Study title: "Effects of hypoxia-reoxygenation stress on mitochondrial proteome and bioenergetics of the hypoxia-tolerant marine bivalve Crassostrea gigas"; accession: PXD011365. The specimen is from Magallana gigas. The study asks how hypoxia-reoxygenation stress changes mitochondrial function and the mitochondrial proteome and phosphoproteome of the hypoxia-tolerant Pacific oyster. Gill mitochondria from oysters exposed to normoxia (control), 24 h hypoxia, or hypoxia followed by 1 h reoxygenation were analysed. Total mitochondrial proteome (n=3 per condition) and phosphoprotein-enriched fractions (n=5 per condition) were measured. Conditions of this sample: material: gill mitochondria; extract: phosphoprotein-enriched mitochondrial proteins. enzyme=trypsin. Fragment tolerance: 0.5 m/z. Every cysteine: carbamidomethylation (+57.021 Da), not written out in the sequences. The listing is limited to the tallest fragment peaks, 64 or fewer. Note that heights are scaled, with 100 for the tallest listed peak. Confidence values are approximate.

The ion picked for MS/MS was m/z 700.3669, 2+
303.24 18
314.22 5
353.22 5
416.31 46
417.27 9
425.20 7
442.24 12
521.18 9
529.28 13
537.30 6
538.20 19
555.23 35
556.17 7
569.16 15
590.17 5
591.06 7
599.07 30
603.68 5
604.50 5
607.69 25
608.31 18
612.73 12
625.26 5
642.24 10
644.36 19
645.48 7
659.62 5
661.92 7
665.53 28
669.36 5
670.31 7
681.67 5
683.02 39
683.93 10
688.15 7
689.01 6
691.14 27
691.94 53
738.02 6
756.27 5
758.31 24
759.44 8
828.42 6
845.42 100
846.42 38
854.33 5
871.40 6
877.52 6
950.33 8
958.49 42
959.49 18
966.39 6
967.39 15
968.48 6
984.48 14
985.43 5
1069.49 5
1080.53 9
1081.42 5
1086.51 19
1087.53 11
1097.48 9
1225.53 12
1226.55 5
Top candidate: ANQQLSNDILQR
ID confidence: confident
Modified residues: none; Molecular formula: C57H98N20O21; Monoisotopic mass: 1398.7215 Da; Precursor mass error: -1.6 ppm; Explained intensity: 67%; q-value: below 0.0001; Observed mass: 1398.719 Da; Residues the ladder does not order: A1-N2
Fragment annotation: 845.42 (y7+), 416.31 (y3+), 958.49 (y8+), 846.42 (y7+ iso1), 555.23 (b5+), 691.14 (p-H2O++), 758.31 (y6+), 538.20 (b5-NH3+), 644.36 (y5+), 1086.51 (y9+), 959.49 (y8+ iso1), 303.24 (y2+), 608.31 (y10++), 967.39 (b9-NH3+), 984.48 (b9+), 529.28 (y4+), 1225.53 (b11+), 442.24 (b4+), 1087.53 (y9+ iso1), 642.24 (b6+), 417.27 (y3+ iso1), 1080.53 (b10-NH3+), 1097.48 (b10+), 759.44 (y6+ iso1), 556.17 (b5+ iso1), 425.20 (b4-NH3+), 645.48 (y5+ iso1), 968.48 (b9-NH3+ iso1), 537.30 (b5-H2O+), 828.42 (y7-NH3+), 966.39 (b9-H2O+), 871.40 (b8+), 625.26 (b6-NH3+), 985.43 (b9+ iso1), 1226.55 (b11+ iso1), 756.27 (b7+), 854.33 (b8-NH3+), 314.22 (b3+), 1081.42 (b10-NH3+ iso1)